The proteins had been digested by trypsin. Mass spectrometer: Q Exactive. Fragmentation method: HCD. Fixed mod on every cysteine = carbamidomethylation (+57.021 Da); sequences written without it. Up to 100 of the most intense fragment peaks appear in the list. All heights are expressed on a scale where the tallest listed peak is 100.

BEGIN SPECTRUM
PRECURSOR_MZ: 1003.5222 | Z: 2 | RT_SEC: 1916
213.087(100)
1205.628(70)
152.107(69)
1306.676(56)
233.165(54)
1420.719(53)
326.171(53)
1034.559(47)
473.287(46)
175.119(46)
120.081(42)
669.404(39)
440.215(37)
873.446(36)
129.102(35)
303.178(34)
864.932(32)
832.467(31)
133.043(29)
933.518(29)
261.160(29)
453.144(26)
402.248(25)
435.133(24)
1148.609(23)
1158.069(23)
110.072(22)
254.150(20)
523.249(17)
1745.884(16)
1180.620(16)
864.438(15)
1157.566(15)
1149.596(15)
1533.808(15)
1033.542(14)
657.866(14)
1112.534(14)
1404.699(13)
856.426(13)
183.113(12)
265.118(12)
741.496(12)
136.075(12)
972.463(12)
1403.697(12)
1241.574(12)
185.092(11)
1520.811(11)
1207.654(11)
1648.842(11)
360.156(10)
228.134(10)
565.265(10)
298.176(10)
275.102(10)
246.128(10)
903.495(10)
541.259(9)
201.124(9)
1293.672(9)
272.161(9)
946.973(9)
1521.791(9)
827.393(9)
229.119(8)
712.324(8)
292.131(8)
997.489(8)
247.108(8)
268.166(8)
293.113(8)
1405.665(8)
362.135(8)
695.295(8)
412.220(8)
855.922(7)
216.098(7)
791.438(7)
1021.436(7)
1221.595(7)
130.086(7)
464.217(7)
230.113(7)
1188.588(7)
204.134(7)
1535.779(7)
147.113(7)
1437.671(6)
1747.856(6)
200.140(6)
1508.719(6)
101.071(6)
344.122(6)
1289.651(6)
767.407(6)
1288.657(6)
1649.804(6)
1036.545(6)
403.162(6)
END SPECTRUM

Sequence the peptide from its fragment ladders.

The neutral mass is 2005.030 Da for the 2+ precursor at m/z 1003.5222.

y series, read from the C-terminus, beginning at water plus a proton (19.018):
y1 175.119: +156.101 = R
y2 303.178: +128.059 = Q
y3 402.248: +99.070 = V
y4 473.287: +71.039 = A
y? 669.404: +196.117 = a gap that fits P + V (order open)
y? 832.467: +163.063 = Y
y? 933.518: +101.051 = T
y? 1034.559: +101.041 = T
y? 1148.609: +114.050 = N
y? 1205.628: +57.019 = G
y? 1306.676: +101.048 = T
y? 1420.719: +114.043 = N
y? 1533.808: +113.089 = L/I
y? 1648.842: +115.034 = D
y? 1745.884: +97.042 = P
Gap between the last y ion and the whole peptide (MH+): 260.15 = a gap that fits F + L/I (order open)

These singly charged ions give only part of the sequence: (260.15 Da)PDLNTGNTTY(196.117 Da)AVQR. Leu and Ile weigh the same, so both are written L.

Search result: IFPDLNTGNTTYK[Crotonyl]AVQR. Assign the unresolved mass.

IF weighs 260.152, for the gap of 260.15.
K[Crotonyl] weighs 196.121, for the gap of 196.117.
Calculated mass 2005.027 Da; observed 2005.030 Da.

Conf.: probable, 90%
Fragment annotation:
imm(Q)	101.07
imm(F)	120.08
imm(Y)	136.08
y1	175.12
internal-PD-CO	185.09
internal-LN-CO	200.14
internal-DL-CO	201.12
internal-PD	213.09
internal-NT	216.10
internal-LN	228.13
internal-DL	229.12
a2	233.17
internal-TY-H2O	247.11
b2	261.16
internal-TY	265.12
internal-K[Crotonyl]A	268.17
y2	303.18
internal-PDL	326.17
internal-FPD	360.16
y3	402.25
internal-PDLN	440.22
y4	473.29
internal-PDLNT	541.26
y5	669.40
y13++	767.41
y6	832.47
y15-H2O++	864.44
y15-NH3++	864.93
y15++	873.45
y7	933.52
y16++	946.97
y8	1034.56
y9	1148.61
y10	1205.63
y11-H2O	1288.66
y11-NH3	1289.65
y11	1306.68
y12-NH3	1403.70
y12-NH3 isotope	1404.70
y12	1420.72
y13	1533.81
y14	1648.84
y15	1745.88